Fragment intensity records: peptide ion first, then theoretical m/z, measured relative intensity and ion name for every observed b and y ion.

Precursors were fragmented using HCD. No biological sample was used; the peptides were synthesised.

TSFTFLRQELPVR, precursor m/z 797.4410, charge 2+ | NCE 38
175.119; 100% y(1)+
189.087; 24% b(2)+
274.187; 4% y(2)+
336.155; 11% b(3)+
371.240; 42% y(3)+
437.203; 12% b(4)+
449.267; 3% y(7)++
484.324; 60% y(4)+
505.809; 4% y(8)++
555.783; 2% b(9)++
579.343; 4% y(9)++
584.271; 3% b(5)+
613.367; 14% y(5)+
629.867; 4% y(10)++
697.356; 1% b(6)+
703.401; 4% y(11)++
741.425; 36% y(6)+
746.917; 6% y(12)++
853.457; 11% b(7)+
897.526; 1% y(7)+
981.515; 6% b(8)+
1110.558; 55% b(9)+
1223.642; 23% b(10)+
1320.695; 2% b(11)+
1419.763; 6% b(12)+

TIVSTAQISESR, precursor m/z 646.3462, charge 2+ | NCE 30
175.119; 8% y(1)+
215.139; 85% b(2)+
262.151; 11% y(2)+
314.207; 16% b(3)+
391.194; 4% y(3)+
401.239; 4% b(4)+
478.226; 22% y(4)+
539.280; 5% y(10)++
591.310; 22% y(5)+
701.383; 4% b(7)+
719.368; 32% y(6)+
790.405; 30% y(7)+
891.453; 37% y(8)+
978.485; 95% y(9)+
1077.553; 100% y(10)+

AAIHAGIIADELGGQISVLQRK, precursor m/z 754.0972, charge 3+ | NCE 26
393.224; 40% b(4)+
422.274; 10% y(7)++
431.272; 10% y(3)+
464.262; 50% b(5)+
514.814; 20% y(9)++
521.283; 10% b(6)+
531.783; 20% b(11)++
543.325; 20% y(10)++
544.357; 20% y(4)+
599.867; 20% y(11)++
634.367; 30% b(7)+
643.425; 10% y(5)+
664.388; 20% y(12)++
709.375; 20% b(15)++
730.457; 70% y(6)+
747.451; 20% b(8)+
757.420; 20% y(14)++
813.962; 30% y(15)++
843.541; 30% y(7)+
899.015; 100% y(17)++
933.515; 20% b(10)+
934.534; 100% y(18)++
1003.063; 40% y(19)++
1028.621; 10% y(9)+
1062.558; 30% b(11)+
1085.643; 30% y(10)+
1175.642; 10% b(12)+

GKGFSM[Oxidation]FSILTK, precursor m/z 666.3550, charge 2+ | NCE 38
147.113; 68% y(1)+
186.124; 74% b(2)+
243.145; 17% b(3)+
248.160; 100% y(2)+
361.245; 50% y(3)+
390.214; 8% b(4)+
429.694; 4% b(8)++
474.329; 19% y(4)+
561.361; 21% y(5)+
624.281; 7% b(6)+
637.844; 4% y(11)++
708.429; 20% y(6)+
771.349; 5% b(7)+
855.464; 6% y(7)+
858.381; 13% b(8)+
942.496; 12% y(8)+
971.466; 11% b(9)+
1084.550; 3% b(10)+
1089.565; 4% y(9)+
1146.586; 12% y(10)+

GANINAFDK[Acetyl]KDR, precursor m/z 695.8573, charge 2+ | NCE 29
129.066; 8% b(2)+
175.119; 13% y(1)+
243.109; 56% b(3)+
290.146; 9% y(2)+
356.193; 11% b(4)+
418.241; 6% y(3)+
425.725; 2% y(6)++
461.243; 3% y(7)++
470.236; 3% b(5)+
518.265; 20% y(8)++
541.273; 6% b(6)+
574.807; 21% y(9)++
588.346; 19% y(4)+
631.828; 25% y(10)++
667.347; 5% y(11)++
688.341; 1% b(7)+
703.373; 19% y(5)+
850.442; 40% y(6)+
921.479; 43% y(7)+
1035.522; 100% y(8)+
1148.606; 14% y(9)+
1216.596; 4% b(11)+
1262.649; 2% y(10)+

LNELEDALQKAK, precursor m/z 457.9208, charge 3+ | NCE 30
147.113; 64% y(1)+
218.150; 29% y(2)+
228.134; 41% b(2)+
237.655; 5% y(4)++
294.197; 26% y(5)++
329.716; 46% y(6)++
346.245; 46% y(3)+
357.177; 46% b(3)+
387.229; 25% y(7)++
451.751; 25% y(8)++
470.261; 51% b(4)+
474.303; 100% y(4)+
508.293; 7% y(9)++
587.388; 83% y(5)+
599.304; 25% b(5)+
658.425; 42% y(6)+
714.330; 73% b(6)+
773.452; 48% y(7)+
785.368; 29% b(7)+
902.494; 29% y(8)+

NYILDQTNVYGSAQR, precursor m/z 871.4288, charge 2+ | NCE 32
175.119; 14% y(1)+
278.114; 82% b(2)+
303.178; 5% y(2)+
374.215; 7% y(3)+
391.198; 100% b(3)+
461.247; 8% y(4)+
504.282; 9% b(4)+
518.268; 38% y(5)+
562.278; 2% y(10)++
619.309; 2% b(5)+
681.331; 61% y(6)+
780.400; 17% y(7)+
848.415; 2% b(7)+
894.443; 31% y(8)+
995.490; 47% y(9)+
1061.526; 2% b(9)+
1123.549; 45% y(10)+
1224.589; 2% b(10)+
1238.576; 77% y(11)+
1351.660; 85% y(12)+
1464.744; 19% y(13)+

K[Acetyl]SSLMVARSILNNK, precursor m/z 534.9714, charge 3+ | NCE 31
147.113; 6% y(1)+
258.145; 17% b(2)+
261.156; 9% y(2)+
345.177; 7% b(3)+
375.199; 7% y(3)+
458.261; 5% b(4)+
488.283; 5% y(4)+
501.774; 2% b(9)++
507.806; 9% y(9)++
573.327; 23% y(10)++
589.301; 2% b(5)+
614.858; 2% b(11)++
629.869; 16% y(11)++
671.879; 1% b(12)++
673.385; 92% y(12)++
688.399; 3% y(6)+
716.901; 100% y(13)++
844.500; 1% y(7)+
915.537; 5% y(8)+
1014.605; 4% y(9)+
1115.624; 2% b(10)+
1145.646; 4% y(10)+

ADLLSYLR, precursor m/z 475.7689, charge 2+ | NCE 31
175.119; 7% y(1)+
187.071; 13% b(2)+
288.203; 3% y(2)+
300.155; 23% b(3)+
413.239; 1% b(4)+
451.266; 13% y(3)+
538.298; 100% y(4)+
651.382; 66% y(5)+
764.466; 26% y(6)+
879.493; 7% y(7)+

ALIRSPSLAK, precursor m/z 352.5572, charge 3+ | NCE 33
147.113; 100% y(1)+
185.128; 25% b(2)+
218.150; 72% y(2)+
258.163; 2% y(5)++
331.234; 10% y(3)+
379.730; 13% y(7)++
418.266; 12% y(4)+
436.272; 63% y(8)++
454.314; 6% b(4)+
492.814; 14% y(9)++
515.319; 6% y(5)+
602.351; 8% y(6)+
638.398; 3% b(6)+
725.430; 41% b(7)+
758.452; 4% y(7)+
838.515; 11% b(8)+

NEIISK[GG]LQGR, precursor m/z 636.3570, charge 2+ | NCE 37
175.119; 7% y(1)+
232.140; 15% y(2)+
244.093; 80% b(2)+
357.177; 37% b(3)+
360.199; 14% y(3)+
401.730; 2% y(6)++
458.272; 1% y(7)++
473.283; 22% y(4)+
715.421; 16% y(5)+
799.431; 2% b(6)+
802.453; 96% y(6)+
915.537; 100% y(7)+
1028.621; 33% y(8)+
1157.664; 3% y(9)+

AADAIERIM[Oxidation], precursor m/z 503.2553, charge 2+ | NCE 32
143.081; 51% b(2)+
166.053; 36% y(1)+
258.108; 73% b(3)+
279.137; 12% y(2)+
329.146; 26% b(4)+
339.186; 5% y(5)++
435.238; 19% y(3)+
442.230; 2% b(5)+
564.281; 100% y(4)+
677.365; 70% y(5)+
727.373; 12% b(7)+
748.402; 46% y(6)+
840.457; 5% b(8)+
863.429; 65% y(7)+
934.466; 6% y(8)+

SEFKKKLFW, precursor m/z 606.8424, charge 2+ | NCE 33
205.097; 86% y(1)+
217.082; 100% b(2)+
352.166; 63% y(2)+
364.150; 13% b(3)+
374.721; 3% b(6)++
425.271; 11% y(6)++
465.250; 3% y(3)+
492.245; 4% b(4)+
498.805; 96% y(7)++
504.797; 77% b(8)++
563.326; 7% y(8)++
593.345; 27% y(4)+
620.340; 15% b(5)+
721.440; 57% y(5)+
748.435; 18% b(6)+
849.535; 42% y(6)+
861.519; 39% b(7)+
996.603; 31% y(7)+
1008.588; 30% b(8)+